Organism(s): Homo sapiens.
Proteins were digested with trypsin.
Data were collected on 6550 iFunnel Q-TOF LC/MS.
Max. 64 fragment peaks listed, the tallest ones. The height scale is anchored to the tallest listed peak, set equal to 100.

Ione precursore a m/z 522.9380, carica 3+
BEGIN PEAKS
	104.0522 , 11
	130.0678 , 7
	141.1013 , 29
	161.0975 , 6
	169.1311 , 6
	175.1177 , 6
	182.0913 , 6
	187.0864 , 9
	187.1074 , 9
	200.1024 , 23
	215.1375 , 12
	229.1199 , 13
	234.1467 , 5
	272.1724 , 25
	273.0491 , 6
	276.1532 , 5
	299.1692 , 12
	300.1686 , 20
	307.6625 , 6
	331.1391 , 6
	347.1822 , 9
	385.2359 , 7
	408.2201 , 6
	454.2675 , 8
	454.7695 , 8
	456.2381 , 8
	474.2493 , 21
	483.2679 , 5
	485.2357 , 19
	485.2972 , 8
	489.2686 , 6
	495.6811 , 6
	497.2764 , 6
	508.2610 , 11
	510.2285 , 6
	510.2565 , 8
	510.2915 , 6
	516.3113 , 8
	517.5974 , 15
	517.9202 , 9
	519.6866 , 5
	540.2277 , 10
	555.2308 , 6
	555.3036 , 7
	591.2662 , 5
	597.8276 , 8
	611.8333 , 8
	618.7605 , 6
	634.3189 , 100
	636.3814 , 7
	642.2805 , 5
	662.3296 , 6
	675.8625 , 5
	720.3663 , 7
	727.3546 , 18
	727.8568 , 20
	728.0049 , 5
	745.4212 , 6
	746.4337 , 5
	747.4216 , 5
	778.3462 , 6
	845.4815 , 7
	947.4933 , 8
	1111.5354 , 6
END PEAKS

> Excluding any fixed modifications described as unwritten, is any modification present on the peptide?
Yes, it is modified: carbamidomethylation on C3.

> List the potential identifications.
LWC(+57.02)NSHRPELVR (99%)

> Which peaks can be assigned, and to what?
175.1177 → y1
272.1724 → a2
300.1686 → b2
385.2359 → y6++
485.2357 → y11+++
497.2764 → y8++
516.3113 → y4
634.3189 → y10++
727.3546 → y11++
727.8568 → y11++ isotope